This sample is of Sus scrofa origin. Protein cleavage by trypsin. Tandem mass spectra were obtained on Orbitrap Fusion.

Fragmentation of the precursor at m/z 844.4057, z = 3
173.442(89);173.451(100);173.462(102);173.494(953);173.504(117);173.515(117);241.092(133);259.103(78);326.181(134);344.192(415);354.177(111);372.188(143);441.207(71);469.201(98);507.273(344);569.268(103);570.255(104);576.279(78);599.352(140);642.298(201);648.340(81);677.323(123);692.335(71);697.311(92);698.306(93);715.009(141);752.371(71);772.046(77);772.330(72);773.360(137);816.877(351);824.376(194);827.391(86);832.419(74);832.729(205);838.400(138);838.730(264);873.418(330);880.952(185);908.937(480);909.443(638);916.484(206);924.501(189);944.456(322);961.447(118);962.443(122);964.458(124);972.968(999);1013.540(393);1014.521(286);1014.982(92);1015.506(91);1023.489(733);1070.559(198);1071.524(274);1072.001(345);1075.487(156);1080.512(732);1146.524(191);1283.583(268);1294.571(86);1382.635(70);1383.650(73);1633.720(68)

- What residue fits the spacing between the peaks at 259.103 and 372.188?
  The match is leucine or isoleucine (L/I): gap 113.085, residue mass 113.084.

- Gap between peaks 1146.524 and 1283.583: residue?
  Observed 137.059, residue mass 137.059, matched to histidine (H).

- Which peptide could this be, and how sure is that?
  GGSGLNTGAALSYVHANHFTEAGGSR
Match confidence: 99%

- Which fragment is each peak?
  - y7, 677.323
- y9, 961.447
- y10, 1075.487
- y11, 1146.524
- y12, 1283.583
- y12 2+, 642.298
- y14 2+, 773.360
- y15 2+, 816.877
- y16 2+, 873.418
- y17 2+, 908.937
- y18 2+, 944.456
- y19 2+, 972.968
- y20 2+, 1023.489
- y21 2+, 1080.512
- b4, 259.103
- b5, 372.188
- y19-NH3 2+, 964.458
- y20-NH3 2+, 1014.982
- y21-NH3 2+, 1072.001
- b4-H2O, 241.092
- b5-H2O, 354.177
- b6-NH3, 469.201
- b7-H2O, 569.268
- b7-NH3, 570.255
- b9-NH3, 698.306
- a5, 344.192
- p-H2O 3+, 838.400
- p-NH3 3+, 838.730
- y17 2+ 13C, 909.443
- y9 13C, 962.443

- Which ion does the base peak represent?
  The peak at m/z 972.968 is y19 2+: the last 19 residues (GAALSYVHANHFTEAGGSR), charge 2+.

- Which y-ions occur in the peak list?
  y7, y9, y10, y11, y12, y14, y15, y16, y17, y18, y19, y20 and y21.

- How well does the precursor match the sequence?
  The theoretical value, m/z 844.4056, yields a relative error of +0.1 ppm.